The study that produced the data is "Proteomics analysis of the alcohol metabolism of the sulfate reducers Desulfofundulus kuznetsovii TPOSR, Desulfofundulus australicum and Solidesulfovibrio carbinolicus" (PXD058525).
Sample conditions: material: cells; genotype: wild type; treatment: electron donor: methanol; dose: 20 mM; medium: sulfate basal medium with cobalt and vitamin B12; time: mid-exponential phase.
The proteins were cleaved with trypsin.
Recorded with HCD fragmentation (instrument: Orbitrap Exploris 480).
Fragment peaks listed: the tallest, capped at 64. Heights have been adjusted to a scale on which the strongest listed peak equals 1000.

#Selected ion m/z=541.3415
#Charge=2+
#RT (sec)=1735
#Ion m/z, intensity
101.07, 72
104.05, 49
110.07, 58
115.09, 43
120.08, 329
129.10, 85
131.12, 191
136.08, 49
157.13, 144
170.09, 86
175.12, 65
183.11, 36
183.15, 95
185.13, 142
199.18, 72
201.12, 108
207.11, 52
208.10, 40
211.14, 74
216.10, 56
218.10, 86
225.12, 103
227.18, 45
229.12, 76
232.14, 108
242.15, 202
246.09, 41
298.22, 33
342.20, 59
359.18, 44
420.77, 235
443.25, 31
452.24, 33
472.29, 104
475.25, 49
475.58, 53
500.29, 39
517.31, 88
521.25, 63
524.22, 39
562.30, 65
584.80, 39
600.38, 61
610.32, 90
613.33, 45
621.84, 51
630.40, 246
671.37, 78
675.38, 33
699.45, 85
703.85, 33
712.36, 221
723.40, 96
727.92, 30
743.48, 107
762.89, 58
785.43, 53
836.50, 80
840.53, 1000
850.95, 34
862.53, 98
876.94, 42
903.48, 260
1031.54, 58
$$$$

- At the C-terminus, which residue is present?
  Arginine [R].

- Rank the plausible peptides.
  LQPLLTQLR - 98%

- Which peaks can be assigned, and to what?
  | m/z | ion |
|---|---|
| 840.53 | y7 |
| 630.40 | y5 |
| 420.77 | y7²⁺ |
| 242.15 | b2 |
| 743.48 | y6 |
| 225.12 | b2-NH3 |
| 517.31 | y4 |
| 101.07 | imm. Q |
| 175.12 | y1 |
| 500.29 | y4-NH3 |
Probably co-isolated: LAILDLTPTGHQPMISKDGR (4+, m/z 541.55): b2 185.13, y2 232.14, b3 298.22, y5 562.30, y6 675.38, y8 903.48, y9 1031.54